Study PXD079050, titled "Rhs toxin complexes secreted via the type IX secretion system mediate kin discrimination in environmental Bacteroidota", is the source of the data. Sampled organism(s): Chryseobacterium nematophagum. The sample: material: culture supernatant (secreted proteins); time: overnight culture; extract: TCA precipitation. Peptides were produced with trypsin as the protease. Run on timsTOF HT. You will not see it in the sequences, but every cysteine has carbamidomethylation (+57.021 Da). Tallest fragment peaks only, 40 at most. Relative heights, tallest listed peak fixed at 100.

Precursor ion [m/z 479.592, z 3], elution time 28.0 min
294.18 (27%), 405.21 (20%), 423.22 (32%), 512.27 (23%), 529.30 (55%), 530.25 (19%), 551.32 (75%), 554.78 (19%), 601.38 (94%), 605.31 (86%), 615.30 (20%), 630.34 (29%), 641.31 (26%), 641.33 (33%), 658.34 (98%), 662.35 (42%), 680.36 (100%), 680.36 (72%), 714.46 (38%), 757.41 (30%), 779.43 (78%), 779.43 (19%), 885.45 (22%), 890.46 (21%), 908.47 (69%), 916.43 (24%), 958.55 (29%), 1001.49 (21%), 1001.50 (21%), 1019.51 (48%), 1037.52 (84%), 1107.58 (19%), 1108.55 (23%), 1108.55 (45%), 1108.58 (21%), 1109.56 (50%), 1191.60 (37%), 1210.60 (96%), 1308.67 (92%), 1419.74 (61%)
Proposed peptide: KVTAEEVEKEFK - 99%
Bonds covered: 10 of 11
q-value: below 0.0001
Assignments: 294.18 [y2], 423.22 [y3], 551.32 [y4], 680.36 [y5], 779.43 [y6], 908.47 [y7], 1037.52 [y8], 1108.55 [y9], 554.78 [y9 2+], 605.31 [y10 2+], 1308.67 [y11], 529.30 [b5], 658.34 [b6], 757.41 [b7], 405.21 [y3-H2O], 662.35 [y5-H2O], 890.46 [y7-H2O], 1019.51 [y8-H2O], 1191.60 [y10-H2O], 512.27 [b5-NH3], 641.31 [b6-NH3], 630.34 [a6], 1109.56 [y9 13C]